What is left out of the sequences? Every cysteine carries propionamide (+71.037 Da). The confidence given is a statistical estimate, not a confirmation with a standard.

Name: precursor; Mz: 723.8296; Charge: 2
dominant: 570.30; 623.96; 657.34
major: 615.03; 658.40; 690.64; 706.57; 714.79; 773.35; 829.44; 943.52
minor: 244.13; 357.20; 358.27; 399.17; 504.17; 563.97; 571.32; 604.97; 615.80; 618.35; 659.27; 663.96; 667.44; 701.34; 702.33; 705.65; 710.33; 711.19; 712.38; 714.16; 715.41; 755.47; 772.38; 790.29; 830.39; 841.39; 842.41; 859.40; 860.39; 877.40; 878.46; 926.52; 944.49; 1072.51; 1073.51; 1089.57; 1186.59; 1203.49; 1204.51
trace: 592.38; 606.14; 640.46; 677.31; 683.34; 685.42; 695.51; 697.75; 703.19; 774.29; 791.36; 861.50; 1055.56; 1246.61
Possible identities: {"ISCENTASPDNPK": "confident"}
Modifications: only the fixed ones
Mass error: -0.7 ppm
Explained intensity: 74%
Bonds covered: 9 of 12
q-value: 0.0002
Order not shown by the fragments: T6-A7, P9-D10, P12-K13
Peak identities: 244.13 y2, 357.20 b3-H2O, 358.27 y3, 504.17 b4, 570.30 y5, 571.32 y5+i, 615.03 y11-H2O(2+), 618.35 b5, 623.96 y11(2+), 657.34 y6, 658.40 y6+i, 667.44 y12(2+), 701.34 b6-H2O, 710.33 y7-H2O, 714.79 parent-H2O(2+), 772.38 b7-H2O, 773.35 b7-NH3, 774.29 b7-NH3+i, 790.29 b7, 791.36 b7+i, 829.44 y8, 830.39 y8+i, 859.40 b8-H2O, 860.39 b8-NH3, 861.50 b8-NH3+i, 877.40 b8, 878.46 b8+i, 926.52 y9-NH3, 943.52 y9, 944.49 y9+i, 1055.56 y10-NH3, 1072.51 y10, 1073.51 y10+i, 1089.57 b10, 1186.59 b11-NH3, 1203.49 b11, 1204.51 b11+i, 1246.61 y11

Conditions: Sample details: run type: fraction series; organism: Methanosaeta and Candidatus Velamenicoccus archaeovorus (enrichment culture); material: cells; medium: methanogenic medium with limonene as carbon source; extract: 10 000 S pellet (10kS cells); fraction: gel slice 02. Proteolysis was carried out with trypsin. Measured on LTQ Orbitrap Velos (CID). Expect fragment mass errors of up to 0.5 m/z.